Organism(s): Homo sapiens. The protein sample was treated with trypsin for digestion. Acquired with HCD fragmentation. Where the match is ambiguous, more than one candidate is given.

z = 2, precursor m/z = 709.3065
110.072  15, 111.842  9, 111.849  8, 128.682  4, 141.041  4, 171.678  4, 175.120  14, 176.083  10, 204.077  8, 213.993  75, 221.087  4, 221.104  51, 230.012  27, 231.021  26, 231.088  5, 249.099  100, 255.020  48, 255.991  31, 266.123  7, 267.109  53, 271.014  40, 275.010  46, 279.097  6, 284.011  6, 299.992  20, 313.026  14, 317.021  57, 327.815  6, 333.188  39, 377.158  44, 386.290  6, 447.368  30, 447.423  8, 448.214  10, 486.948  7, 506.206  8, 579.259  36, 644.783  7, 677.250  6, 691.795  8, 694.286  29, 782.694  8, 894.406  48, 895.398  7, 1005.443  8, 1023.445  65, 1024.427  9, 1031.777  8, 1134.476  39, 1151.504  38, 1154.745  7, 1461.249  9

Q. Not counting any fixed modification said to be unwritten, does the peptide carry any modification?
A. Yes. Reportable: deamidation on N9.

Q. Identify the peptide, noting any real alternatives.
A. EHQESLDMN[Deamidated]SAR
Probability correct: 99%

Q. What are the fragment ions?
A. y1 = 175.120; y3 = 333.188; y4 = 448.214; y5 = 579.259; y6 = 694.286; y8 = 894.406; y9 = 1023.445; y10 = 1151.504; y11++ = 644.783; b2 = 267.109; y6-NH3 = 677.250; y9-H2O = 1005.443; y10-NH3 = 1134.476; b2-H2O = 249.099; b3-H2O = 377.158; b4-H2O = 506.206; int. HQ = 266.123; immonium H = 110.072

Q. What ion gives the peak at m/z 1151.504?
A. That peak, m/z 1151.504, is y10: the last 10 residues (QESLDMNSAR), charge 1+.

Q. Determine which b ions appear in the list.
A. b2.